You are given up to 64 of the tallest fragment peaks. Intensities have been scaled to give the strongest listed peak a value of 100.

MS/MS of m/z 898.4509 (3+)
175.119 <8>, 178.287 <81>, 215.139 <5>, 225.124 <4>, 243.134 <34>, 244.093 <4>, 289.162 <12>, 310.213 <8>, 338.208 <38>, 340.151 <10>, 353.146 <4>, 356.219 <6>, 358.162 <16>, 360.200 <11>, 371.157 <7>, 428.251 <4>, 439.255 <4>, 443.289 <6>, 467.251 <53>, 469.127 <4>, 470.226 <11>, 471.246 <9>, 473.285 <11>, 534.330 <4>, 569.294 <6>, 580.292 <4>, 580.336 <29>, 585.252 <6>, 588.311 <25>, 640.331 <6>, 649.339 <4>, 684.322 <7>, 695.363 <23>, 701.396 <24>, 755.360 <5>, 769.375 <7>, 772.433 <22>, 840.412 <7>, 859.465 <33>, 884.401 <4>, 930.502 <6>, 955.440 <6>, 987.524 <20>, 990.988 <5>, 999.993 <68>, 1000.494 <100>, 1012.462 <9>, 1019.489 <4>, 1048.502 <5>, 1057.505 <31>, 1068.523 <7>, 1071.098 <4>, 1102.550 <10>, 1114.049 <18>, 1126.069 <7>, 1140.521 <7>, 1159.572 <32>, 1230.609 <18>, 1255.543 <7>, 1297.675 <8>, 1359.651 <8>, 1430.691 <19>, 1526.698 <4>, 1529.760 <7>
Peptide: (pyro)-QLLELDPGSEVVAEAGDGASAIDLANR, very high
Modifications: cyclisation to pyroglutamate on the N-terminus; Formula: C114H185N31O44; Theoretical neutral mass: 2692.3192 Da; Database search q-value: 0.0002; From protein: Nitrate/nitrite response regulator protein NarP (narP, P31802); Neutral mass: 2692.331 Da
Ions assigned: 175.119 y1; 289.162 y2; 360.200 y3; 473.285 y4; 588.311 y5; 701.396 y6; 772.433 y7; 859.465 y8; 930.502 y9; 987.524 y10; 1102.550 y11; 1159.572 y12; 580.292 y12++; 1230.609 y13; 1359.651 y14; 1430.691 y15; 1529.760 y16; 999.993 y21++; 1057.505 y22++; 1114.049 y23++; 225.124 b2; 338.208 b3; 467.251 b4; 580.336 b5; 695.363 b6; 990.988 y21-H2O++; 310.213 a3; 439.255 a4; 215.139 internal LE-CO; 243.134 internal LE; 244.093 internal AGD; 340.151 internal ELD-H2O; 356.219 internal LLE; 358.162 internal ELD; 371.157 internal PGSE; 470.226 internal PGSEV; 471.246 internal LELD; 569.294 internal PGSEVV; 1000.494 y21++ M+1

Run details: The origin of the sample is Escherichia coli. Sample conditions: fraction: peptide SEC fraction 6. Enzyme used for proteolysis: trypsin. Which instrument and fragmentation? Orbitrap Fusion Lumos and HCD.